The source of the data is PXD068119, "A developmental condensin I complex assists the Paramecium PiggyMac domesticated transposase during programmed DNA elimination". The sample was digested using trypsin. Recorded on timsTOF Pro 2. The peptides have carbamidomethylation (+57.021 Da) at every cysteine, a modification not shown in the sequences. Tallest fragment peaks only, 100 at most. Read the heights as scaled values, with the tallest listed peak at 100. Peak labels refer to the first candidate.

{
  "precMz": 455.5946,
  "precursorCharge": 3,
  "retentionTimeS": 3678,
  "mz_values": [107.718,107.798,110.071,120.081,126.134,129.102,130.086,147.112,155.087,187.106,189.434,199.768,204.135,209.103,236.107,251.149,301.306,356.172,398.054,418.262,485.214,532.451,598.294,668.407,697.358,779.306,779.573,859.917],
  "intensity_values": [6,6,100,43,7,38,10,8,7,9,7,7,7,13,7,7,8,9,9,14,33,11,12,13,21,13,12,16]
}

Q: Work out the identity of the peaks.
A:
m/z 147.11: y1+ +K
m/z 204.14: y2+ +G
m/z 418.26: y4+ +LT
m/z 668.41: y6+ +HL
m/z 209.10: b2+ +HA
m/z 356.17: b3+ +F
m/z 485.21: b4+ +E
m/z 598.29: b5+ +I
m/z 697.36: b6+ +V
m/z 129.10: y1-H2O+
m/z 130.09: y1-NH3+
m/z 187.11: y2-NH3+
m/z 251.15: internal HL
m/z 110.07: imm H
m/z 120.08: imm F

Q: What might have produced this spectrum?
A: HAFEIVHLLTGK, firm

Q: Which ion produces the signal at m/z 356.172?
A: Identity of m/z 356.172: b3+ - the first 3 residues (HAF), charge 1+.

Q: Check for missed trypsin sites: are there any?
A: The peptide contains none.

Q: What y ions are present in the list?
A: y1, y2, y4 and y6.

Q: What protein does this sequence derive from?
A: Chromosome undetermined scaffold_171, whole genome shotgun sequence (GSPATT00019317001, A0CEI7), residues 95 to 106 (not unique: other genes encoding it, 6).